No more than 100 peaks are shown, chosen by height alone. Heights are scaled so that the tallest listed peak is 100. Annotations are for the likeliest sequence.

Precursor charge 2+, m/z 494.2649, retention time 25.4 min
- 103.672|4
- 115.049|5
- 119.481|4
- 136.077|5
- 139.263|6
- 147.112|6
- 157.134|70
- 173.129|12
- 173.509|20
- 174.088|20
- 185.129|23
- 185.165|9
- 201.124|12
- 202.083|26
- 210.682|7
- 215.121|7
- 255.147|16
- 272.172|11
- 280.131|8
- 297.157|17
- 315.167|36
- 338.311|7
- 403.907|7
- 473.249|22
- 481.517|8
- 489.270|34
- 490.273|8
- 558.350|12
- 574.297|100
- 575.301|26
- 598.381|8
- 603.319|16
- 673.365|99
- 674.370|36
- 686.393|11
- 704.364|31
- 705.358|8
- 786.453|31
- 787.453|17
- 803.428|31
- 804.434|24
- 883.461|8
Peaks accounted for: 272.172 y2 +PR | 473.249 y4 +SN | 574.297 y5 +T | 673.365 y6 +V | 786.453 y7 +L | 202.083 b2 +NS | 315.167 b3 +L | 255.147 y2-NH3 | 297.157 b3-H2O | 174.088 a2 | 173.129 internal SL-CO | 201.124 internal SL | 575.301 y5 iso1 | 674.370 y6 iso1 | 787.453 y7 iso1
Match: NSLVTSNPR (99%)
Chemical formula: C40H70N14O15; Precursor mass error: +0.7 ppm; Matched intensity: 55%; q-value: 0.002; Protein match: Cadherin domain-containing protein (MEDL_54137, A0A8S3UHL4); Observed mass: 986.515 Da

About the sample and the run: The sample was taken from Mytilus edulis. Proteins were proteolysed with trypsin. The instrument in this experiment was Orbitrap Fusion.